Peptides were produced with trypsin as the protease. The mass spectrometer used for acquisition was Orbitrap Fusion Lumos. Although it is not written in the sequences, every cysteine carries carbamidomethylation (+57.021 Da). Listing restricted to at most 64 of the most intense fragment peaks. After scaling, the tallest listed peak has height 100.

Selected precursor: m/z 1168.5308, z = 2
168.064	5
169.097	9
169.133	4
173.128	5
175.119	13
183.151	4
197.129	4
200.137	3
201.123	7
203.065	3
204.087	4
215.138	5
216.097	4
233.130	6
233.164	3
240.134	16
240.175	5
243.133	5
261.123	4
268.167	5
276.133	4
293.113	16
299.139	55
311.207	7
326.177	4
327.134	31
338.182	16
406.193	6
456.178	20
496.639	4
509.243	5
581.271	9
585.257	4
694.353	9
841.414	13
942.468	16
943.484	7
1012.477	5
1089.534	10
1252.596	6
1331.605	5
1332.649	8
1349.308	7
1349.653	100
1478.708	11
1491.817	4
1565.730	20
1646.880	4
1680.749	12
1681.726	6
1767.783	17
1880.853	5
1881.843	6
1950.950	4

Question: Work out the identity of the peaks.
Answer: 175.119 -> y1 | 338.182 -> y2 | 581.271 -> y4 | 694.353 -> y5 | 841.414 -> y6 | 942.468 -> y7 | 1089.534 -> y8 | 1252.596 -> y9 | 1349.653 -> y10 | 1478.708 -> y11 | 1565.730 -> y12 | 1880.853 -> y15 | 327.134 -> b2 | 456.178 -> b3 | 299.139 -> a2 | 233.130 -> int. PY-CO | 261.123 -> int. PY | 293.113 -> int. YE | 509.243 -> int. PYFT | 1881.843 -> y15 M+1

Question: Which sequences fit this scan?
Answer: YYEVSESEPYFTFLNEYR (high, 99%)

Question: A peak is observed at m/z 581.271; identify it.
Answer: m/z 581.271 = y4; the last 4 residues (NEYR), charge 1+.

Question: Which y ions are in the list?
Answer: y1, y2, y4, y5, y6, y7, y8, y9, y10, y11, y12 and y15.